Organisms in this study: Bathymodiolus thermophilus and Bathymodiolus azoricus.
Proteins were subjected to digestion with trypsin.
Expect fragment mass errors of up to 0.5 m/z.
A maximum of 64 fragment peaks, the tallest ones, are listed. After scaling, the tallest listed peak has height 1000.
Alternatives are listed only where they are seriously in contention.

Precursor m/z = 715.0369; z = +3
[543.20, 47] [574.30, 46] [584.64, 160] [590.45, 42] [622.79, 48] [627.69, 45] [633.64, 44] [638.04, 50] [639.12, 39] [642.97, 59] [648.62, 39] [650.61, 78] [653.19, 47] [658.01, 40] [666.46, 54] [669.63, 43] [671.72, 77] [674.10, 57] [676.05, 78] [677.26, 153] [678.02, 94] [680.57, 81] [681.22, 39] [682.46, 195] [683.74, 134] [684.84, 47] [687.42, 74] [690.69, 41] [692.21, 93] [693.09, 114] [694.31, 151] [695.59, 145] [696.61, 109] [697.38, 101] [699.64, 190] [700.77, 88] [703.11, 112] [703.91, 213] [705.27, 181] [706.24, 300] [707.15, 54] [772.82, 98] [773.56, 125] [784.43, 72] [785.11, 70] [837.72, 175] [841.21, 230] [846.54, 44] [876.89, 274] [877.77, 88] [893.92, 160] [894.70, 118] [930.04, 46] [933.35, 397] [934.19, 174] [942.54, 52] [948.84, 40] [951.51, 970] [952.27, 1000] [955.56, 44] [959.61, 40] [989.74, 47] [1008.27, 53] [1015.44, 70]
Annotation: 951.51 = y16 2+ | 699.64 = y12 2+ | 837.72 = y14 2+ | 893.92 = y15 2+ | 694.31 = y6 | 772.82 = y13 2+ | 955.56 = y8
Peptide matches: {"LKDLEFLAEENFSQFGKK": "90%"}
Elemental formula: C99H151N23O30 | Theoretical neutral mass: 2142.0997 Da | Precursor mass error: -5.1 ppm | Intensity explained: 22% | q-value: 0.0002 | Precursor neutral mass: 2142.089 Da | Order taken from the database: L1-K2, L7-E10, N11-F12, S13-K18